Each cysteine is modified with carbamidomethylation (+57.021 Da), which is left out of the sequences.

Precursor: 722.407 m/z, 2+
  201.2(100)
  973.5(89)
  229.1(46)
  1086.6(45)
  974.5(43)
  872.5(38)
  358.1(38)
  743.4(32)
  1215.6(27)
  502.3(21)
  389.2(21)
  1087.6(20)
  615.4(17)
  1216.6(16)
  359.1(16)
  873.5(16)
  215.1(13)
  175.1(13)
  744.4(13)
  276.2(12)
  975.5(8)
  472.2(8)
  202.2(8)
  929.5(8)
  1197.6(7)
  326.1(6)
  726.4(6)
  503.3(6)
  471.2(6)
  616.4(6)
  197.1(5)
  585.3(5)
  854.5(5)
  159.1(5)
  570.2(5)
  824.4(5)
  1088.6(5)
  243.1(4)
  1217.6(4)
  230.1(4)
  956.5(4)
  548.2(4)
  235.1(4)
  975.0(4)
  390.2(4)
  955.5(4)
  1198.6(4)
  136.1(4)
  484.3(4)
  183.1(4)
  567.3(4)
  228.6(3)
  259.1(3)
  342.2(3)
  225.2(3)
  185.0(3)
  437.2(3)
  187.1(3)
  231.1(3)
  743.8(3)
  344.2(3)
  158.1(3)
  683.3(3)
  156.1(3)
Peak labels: 175.1 = y1+ +R, 276.2 = y2+ +T, 389.2 = y3+ +L, 502.3 = y4+ +L, 615.4 = y5+ +I, 743.4 = y6+ +Q, 872.5 = y7+ +E, 973.5 = y8+ +T, 1086.6 = y9+ +I, 1215.6 = y10+ +E, 229.1 = b2+ +DI, 358.1 = b3+ +E, 471.2 = b4+ +I, 158.1 = y1-NH3+, 259.1 = y2-NH3+, 484.3 = y4-H2O+, 726.4 = y6-NH3+, 854.5 = y7-H2O+, 955.5 = y8-H2O+, 956.5 = y8-NH3+, 1197.6 = y10-H2O+, 683.3 = b6-H2O+, 201.2 = a2+, 390.2 = y3+ 13C, 503.3 = y4+ 13C, 616.4 = y5+ 13C, 873.5 = y7+ 13C, 974.5 = y8+ 13C, 1087.6 = y9+ 13C, 1216.6 = y10+ 13C
Best match: DIEITEQILLTR
Confidence in the match: 0.99
Modified residues: none | Formula: C63H110N16O22 | Share of listed intensity explained: 78% | Protein: Hemolysin-type calcium-binding region (Tery_3467, Q10YW6) | Position in protein: 354-365 | Protein's organism: Trichodesmium erythraeum

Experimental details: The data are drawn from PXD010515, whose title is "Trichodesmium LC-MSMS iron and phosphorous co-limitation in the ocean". Organism of origin: Trichodesmium erythraeum IMS101. The sample: strain: IMS101. For digestion, trypsin was used. Recorded on Orbitrap Fusion. The fragment scans are low resolution (about ±0.5 m/z).